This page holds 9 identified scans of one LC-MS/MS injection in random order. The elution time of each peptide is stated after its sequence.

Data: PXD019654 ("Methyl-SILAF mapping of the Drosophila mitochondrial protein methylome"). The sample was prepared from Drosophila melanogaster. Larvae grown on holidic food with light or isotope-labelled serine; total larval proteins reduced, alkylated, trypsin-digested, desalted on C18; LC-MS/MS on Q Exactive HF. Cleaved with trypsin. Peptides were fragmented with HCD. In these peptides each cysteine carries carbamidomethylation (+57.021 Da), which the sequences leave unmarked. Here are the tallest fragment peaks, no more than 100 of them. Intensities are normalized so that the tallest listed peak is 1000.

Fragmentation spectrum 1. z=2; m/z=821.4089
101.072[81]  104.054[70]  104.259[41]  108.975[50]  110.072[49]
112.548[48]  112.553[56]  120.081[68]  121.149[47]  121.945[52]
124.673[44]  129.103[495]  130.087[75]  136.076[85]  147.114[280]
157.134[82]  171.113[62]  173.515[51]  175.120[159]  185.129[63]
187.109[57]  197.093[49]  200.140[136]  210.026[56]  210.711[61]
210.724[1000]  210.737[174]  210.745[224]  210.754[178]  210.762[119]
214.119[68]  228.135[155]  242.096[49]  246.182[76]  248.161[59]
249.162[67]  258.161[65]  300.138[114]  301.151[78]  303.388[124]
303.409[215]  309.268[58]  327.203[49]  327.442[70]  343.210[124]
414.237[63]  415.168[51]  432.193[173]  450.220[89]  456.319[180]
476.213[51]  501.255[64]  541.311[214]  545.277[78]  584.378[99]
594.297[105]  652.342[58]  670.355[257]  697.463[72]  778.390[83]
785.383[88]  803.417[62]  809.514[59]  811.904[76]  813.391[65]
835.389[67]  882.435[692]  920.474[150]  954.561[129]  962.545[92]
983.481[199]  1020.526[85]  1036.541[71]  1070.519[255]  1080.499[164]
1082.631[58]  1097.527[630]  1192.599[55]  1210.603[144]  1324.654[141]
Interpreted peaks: y1 (175.120) | y3 (343.210) | y5 (541.311) | y6 (670.355) | y7 (785.383) | y8 (882.435) | y9 (983.481) | y10 (1097.527) | y11 (1210.603) | y12 (1324.654) | b4 (432.193) | b5 (545.277) | y6-H2O (652.342) | y10-NH3 (1080.499) | y11-H2O (1192.599) | b3-H2O (300.138) | b4-NH3 (415.168) | int. SVN (301.151) | int. VNI (327.203) | int. SVNI (414.237) | imm M (104.054)
Hits:
* MSVNINTPDEPTPAR 90%
Eluted at 80.8 min

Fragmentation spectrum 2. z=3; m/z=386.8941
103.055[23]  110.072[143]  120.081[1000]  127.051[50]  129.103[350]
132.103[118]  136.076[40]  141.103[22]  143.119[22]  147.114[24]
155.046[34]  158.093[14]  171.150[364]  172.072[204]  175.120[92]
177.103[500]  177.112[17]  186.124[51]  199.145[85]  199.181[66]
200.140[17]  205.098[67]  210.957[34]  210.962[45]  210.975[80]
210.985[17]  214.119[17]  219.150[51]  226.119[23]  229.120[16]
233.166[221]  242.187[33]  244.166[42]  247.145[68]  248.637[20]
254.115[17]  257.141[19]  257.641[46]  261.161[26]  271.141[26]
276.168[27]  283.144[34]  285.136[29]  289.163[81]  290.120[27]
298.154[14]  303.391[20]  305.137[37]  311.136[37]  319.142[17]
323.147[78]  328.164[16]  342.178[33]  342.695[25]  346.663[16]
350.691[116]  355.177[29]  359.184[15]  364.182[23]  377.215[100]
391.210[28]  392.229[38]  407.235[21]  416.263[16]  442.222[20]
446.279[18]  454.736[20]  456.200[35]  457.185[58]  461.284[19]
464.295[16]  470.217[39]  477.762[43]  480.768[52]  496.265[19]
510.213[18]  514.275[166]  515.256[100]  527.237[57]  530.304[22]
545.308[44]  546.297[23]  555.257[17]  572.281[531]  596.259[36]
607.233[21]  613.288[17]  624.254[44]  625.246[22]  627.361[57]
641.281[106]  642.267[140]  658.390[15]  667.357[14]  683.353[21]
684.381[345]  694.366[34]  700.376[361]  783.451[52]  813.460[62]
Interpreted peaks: y1 (175.120) | y2 (289.163) | y4 (515.256) | y5 (572.281) | y6 (700.376) | y6²⁺ (350.691) | y7 (813.460) | y7²⁺ (407.235) | y8²⁺ (480.768) | y9²⁺ (530.304) | b2 (199.145) | y1-NH3 (158.093) | y5-NH3 (555.257) | y6-NH3 (683.353) | y6-NH3²⁺ (342.178) | a2 (171.150) | int. FIKG (446.279) | imm F (120.081)
Hits:
* VVFIKGPENR 99%
Eluted at 68.4 min

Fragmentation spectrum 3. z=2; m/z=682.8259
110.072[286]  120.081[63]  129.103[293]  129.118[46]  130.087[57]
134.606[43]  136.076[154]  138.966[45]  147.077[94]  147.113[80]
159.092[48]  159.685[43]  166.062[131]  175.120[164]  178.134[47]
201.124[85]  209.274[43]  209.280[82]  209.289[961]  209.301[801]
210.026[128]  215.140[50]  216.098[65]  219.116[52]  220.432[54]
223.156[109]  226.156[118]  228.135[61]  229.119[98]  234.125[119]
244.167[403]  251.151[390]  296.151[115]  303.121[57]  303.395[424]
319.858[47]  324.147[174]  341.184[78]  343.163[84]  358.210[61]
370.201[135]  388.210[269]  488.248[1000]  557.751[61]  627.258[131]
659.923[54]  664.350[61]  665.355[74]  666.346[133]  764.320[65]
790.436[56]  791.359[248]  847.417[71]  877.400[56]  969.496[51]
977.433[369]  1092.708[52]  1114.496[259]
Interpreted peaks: y1 (175.120) | y4 (488.248) | y7 (791.359) | y8 (977.433) | y9 (1114.496) | y9²⁺ (557.751) | b2 (251.151) | b3 (388.210) | b7 (877.400) | b3-H2O (370.201) | a2 (223.156) | imm H (110.072) | imm W (159.092)
Hits:
* LHHWSTDPSER 99%
Eluted at 51.5 min

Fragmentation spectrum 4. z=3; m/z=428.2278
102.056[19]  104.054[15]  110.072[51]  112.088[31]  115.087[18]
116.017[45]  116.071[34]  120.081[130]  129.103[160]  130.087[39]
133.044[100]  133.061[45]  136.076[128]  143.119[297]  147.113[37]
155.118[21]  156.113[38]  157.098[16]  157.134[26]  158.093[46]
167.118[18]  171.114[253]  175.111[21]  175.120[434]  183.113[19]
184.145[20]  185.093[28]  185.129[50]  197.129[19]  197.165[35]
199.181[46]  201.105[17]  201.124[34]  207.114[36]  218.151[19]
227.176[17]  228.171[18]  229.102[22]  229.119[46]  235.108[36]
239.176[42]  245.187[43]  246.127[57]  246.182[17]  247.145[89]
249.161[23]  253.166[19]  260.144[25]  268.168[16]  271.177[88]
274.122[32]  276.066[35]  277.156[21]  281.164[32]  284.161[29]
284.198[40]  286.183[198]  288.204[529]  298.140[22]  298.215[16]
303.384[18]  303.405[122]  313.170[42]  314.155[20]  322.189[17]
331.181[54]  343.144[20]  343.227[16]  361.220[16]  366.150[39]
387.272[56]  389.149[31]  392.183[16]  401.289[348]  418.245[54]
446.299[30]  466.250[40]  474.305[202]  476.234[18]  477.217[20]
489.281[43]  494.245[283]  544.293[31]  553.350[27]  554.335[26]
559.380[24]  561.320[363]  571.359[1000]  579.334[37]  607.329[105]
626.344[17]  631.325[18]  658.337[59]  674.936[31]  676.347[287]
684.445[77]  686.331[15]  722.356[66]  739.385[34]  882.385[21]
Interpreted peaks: y1 (175.120) | y2 (288.204) | y3 (401.289) | y4 (561.320) | y4²⁺ (281.164) | y5 (676.347) | b2 (260.144) | b3 (331.181) | b4 (494.245) | b5 (607.329) | b6 (722.356) | b7 (882.385) | y1-NH3 (158.093) | y2-NH3 (271.177) | y4-NH3 (544.293) | y5-H2O (658.337) | b3-H2O (313.170) | b3-NH3 (314.155) | b4-H2O (476.234) | b4-NH3 (477.217) | a4 (466.250) | a5 (579.334) | int. MAY (366.150) | int. LDC (389.149) | int. YLD (392.183) | imm M (104.054) | imm R-NH3 (112.088) | imm C(cam) (133.044) | imm Y (136.076)
Hits:
* KMAYLDCILR 99%
Apparently also in the isolation window: GLLPSVLR (2+, m/z 427.78): b2 (171.114) | b3 (284.198) | y3 (387.272) | y4 (474.305) | y5 (571.359) | y6 (684.445)
Eluted at 105.4 min

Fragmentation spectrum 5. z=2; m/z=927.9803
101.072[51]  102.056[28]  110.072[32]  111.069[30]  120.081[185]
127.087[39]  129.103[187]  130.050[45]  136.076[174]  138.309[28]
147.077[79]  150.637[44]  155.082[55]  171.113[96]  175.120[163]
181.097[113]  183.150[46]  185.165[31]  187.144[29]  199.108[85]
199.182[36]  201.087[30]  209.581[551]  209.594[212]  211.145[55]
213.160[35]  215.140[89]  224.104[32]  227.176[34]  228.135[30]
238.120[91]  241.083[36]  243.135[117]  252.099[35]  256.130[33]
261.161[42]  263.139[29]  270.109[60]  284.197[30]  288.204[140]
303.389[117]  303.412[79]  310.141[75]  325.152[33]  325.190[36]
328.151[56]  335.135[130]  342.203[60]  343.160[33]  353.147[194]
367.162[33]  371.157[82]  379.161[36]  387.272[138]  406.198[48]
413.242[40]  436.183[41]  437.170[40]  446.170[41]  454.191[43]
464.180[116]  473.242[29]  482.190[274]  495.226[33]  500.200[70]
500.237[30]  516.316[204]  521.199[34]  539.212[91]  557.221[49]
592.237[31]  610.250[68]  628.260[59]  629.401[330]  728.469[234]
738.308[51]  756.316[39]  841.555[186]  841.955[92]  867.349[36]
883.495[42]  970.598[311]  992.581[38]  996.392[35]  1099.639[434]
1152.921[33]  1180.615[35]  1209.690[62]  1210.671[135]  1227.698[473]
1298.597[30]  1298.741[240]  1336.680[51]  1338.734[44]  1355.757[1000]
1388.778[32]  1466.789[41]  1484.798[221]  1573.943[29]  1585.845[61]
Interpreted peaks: y1 (175.120) | y2 (288.204) | y3 (387.272) | y4 (516.316) | y5 (629.401) | y6 (728.469) | y7 (841.555) | y8 (970.598) | y9 (1099.639) | y10 (1227.698) | y11 (1298.741) | y12 (1355.757) | y13 (1484.798) | y14 (1585.845) | y15²⁺ (841.955) | b3 (270.109) | b4 (371.157) | b5 (500.200) | b6 (557.221) | b7 (628.260) | b8 (756.316) | y10-H2O (1209.690) | y10-NH3 (1210.671) | y12-NH3 (1338.734) | y13-H2O (1466.789) | b3-H2O (252.099) | b4-H2O (353.147) | b5-H2O (482.190) | b6-H2O (539.212) | b7-H2O (610.250) | b8-H2O (738.308) | b9-H2O (867.349) | b10-H2O (996.392) | a4 (343.160) | int. GP-CO (127.087) | int. GP (155.082) | int. PT-CO (171.113) | int. PT-H2O (181.097) | int. LV-CO (185.165) | int. PT (199.108) | int. LV (213.160) | int. EL-CO (215.140) | int. GPT-H2O (238.120) | int. EL (243.135) | int. GPT (256.130) | int. PTE-H2O (310.141) | int. PTE (328.151) | int. ELV (342.203) | int. QEEL (500.237) | imm Q (101.072) | imm E (102.056)
Hits:
* DGPTEGAQEELVLEVLR 99%
Eluted at 136.3 min

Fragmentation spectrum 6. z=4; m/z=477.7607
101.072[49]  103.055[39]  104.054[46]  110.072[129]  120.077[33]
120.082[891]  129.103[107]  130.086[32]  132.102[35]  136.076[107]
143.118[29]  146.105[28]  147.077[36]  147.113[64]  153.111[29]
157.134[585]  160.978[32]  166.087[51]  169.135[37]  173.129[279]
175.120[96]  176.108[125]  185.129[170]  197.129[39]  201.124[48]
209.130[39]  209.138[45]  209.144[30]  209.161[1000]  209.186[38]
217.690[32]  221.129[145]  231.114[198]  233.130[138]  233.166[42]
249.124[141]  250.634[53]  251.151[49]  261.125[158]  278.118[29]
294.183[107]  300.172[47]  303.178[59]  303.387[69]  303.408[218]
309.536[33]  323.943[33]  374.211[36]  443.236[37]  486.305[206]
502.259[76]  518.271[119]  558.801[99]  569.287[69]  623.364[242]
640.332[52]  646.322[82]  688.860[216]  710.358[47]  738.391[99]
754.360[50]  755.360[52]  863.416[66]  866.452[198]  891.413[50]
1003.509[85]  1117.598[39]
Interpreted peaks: y1 (175.120) | y4 (486.305) | y5 (623.364) | y6 (738.391) | y7 (866.452) | y8 (1003.509) | y8²⁺ (502.259) | y9²⁺ (558.801) | y10²⁺ (640.332) | y11²⁺ (688.860) | b2 (185.129) | y5-H2O²⁺ (303.178) | a2 (157.134) | int. VP-CO (169.135) | int. TV-CO (173.129) | int. VP (197.129) | int. TV (201.124) | int. FT-CO (221.129) | int. FT-H2O (231.114) | int. PY-CO (233.130) | int. FT (249.124) | int. LH (251.151) | int. PY (261.125) | int. PYL (374.211) | imm Q (101.072) | imm H (110.072) | imm F (120.082) | imm Y (136.076)
Hits:
* ALFTVPYLHQDHPTLR 99%
Eluted at 108.5 min

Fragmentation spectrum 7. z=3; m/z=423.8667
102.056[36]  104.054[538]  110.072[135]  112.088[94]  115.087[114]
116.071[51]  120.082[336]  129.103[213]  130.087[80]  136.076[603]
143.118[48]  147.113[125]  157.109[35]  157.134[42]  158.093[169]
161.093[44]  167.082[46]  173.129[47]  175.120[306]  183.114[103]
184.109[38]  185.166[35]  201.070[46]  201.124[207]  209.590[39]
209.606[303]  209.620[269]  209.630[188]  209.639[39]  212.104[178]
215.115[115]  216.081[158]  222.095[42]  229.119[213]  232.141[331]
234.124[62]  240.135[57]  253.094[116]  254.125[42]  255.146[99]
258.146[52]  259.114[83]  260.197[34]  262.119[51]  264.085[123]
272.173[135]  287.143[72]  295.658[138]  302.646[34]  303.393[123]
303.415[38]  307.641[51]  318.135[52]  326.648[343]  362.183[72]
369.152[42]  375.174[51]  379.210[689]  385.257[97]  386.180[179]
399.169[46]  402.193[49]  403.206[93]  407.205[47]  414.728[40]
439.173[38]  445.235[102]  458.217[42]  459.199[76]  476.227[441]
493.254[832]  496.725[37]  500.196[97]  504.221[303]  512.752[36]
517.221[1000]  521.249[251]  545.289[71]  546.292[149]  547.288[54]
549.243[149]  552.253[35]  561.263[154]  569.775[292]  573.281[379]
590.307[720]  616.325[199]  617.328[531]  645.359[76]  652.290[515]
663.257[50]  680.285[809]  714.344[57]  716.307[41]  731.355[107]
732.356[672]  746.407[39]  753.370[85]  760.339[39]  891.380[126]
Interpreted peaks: y1 (175.120) | y2 (232.141) | y3 (379.210) | y4 (493.254) | y5 (590.307) | y5²⁺ (295.658) | y6 (753.370) | y8²⁺ (512.752) | y9²⁺ (569.775) | b3 (402.193) | b4 (517.221) | b4²⁺ (259.114) | b5 (680.285) | b7 (891.380) | y1-H2O (157.109) | y1-NH3 (158.093) | y2-NH3 (215.115) | y3-NH3 (362.183) | y4-NH3 (476.227) | y5-NH3 (573.281) | y5-NH3²⁺ (287.143) | y9-NH3²⁺ (561.263) | b4-NH3 (500.196) | b5-NH3 (663.257) | a5 (652.290) | int. PN-CO (184.109) | int. PN (212.104) | int. NF-CO (234.124) | int. NF (262.119) | int. NRD (386.180) | int. NRDY (549.243) | imm M (104.054) | imm R-NH3 (112.088) | imm F (120.082) | imm Y (136.076)
Hits:
* MNRDYPNFGR 99%
Apparently also in the isolation window: IDACLPR (2+, m/z 422.72): b2 (229.119) | y2 (272.173) | y3 (385.257) | y4 (545.289) | y5 (616.325) | y6 (731.355)
Eluted at 66.8 min

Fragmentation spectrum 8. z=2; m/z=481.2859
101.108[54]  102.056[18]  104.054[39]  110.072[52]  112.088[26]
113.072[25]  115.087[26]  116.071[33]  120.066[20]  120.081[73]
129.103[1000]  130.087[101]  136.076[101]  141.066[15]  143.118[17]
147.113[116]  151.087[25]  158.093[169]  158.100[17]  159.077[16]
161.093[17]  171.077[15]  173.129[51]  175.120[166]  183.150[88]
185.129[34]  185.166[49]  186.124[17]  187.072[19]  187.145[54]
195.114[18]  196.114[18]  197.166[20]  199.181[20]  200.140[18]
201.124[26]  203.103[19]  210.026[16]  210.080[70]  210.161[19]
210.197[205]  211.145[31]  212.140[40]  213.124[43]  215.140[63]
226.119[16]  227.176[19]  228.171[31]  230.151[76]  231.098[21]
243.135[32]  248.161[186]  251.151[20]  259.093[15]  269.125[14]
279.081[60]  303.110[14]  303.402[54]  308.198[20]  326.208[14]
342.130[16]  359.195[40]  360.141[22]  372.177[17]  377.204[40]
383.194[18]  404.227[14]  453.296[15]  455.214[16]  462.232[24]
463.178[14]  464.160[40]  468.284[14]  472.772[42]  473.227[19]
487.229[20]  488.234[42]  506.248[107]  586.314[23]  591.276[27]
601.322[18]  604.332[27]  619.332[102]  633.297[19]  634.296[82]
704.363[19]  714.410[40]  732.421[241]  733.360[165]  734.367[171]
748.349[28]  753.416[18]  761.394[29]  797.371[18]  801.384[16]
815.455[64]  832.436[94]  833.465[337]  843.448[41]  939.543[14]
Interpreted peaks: y1 (147.113) | y2 (248.161) | y3 (377.204) | y4 (506.248) | y5 (619.332) | y6 (732.421) | y7 (833.465) | b2 (230.151) | b6 (714.410) | b7 (815.455) | y1-H2O (129.103) | y1-NH3 (130.087) | y3-H2O (359.195) | y4-H2O (488.234) | y5-H2O (601.322) | b2-H2O (212.140) | b2-NH3 (213.124) | b3-NH3 (326.208) | a1 (101.108) | p-NH3²⁺ (472.772) | int. EET-H2O (342.130) | int. EET (360.141) | int. IEE (372.177) | int. IEET (473.227) | imm E (102.056)
Hits:
* KTLIEETK 99%
Eluted at 50.0 min

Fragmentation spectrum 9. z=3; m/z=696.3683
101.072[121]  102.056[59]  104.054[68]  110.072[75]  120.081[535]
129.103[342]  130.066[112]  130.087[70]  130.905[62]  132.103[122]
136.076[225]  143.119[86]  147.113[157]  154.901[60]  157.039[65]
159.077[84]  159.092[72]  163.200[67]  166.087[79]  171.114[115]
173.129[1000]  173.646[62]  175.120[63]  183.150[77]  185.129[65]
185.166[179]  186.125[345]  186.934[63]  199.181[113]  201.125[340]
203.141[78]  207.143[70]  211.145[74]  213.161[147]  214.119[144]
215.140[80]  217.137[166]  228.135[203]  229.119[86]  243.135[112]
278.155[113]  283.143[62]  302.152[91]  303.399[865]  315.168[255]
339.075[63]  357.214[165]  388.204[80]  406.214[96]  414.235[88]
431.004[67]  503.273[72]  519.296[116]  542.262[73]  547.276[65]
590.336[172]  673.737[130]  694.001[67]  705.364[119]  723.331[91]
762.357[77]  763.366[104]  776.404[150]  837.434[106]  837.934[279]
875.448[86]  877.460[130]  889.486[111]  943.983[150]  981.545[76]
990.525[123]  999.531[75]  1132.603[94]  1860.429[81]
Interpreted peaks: y1 (147.113) | y2 (278.155) | y3 (406.214) | y4 (519.296) | y5 (590.336) | y6 (705.364) | y7 (776.404) | y8 (889.486) | y10 (1132.603) | y15²⁺ (837.434) | y17²⁺ (943.983) | b2 (201.125) | b3 (315.168) | b4 (414.235) | y1-H2O (129.103) | y1-NH3 (130.087) | y3-H2O (388.204) | a2 (173.129) | int. DKL (357.214) | imm Q (101.072) | imm E (102.056) | imm M (104.054)
Hits:
* SLNVAQENVDKLADALQMK 99%
Eluted at 128.1 min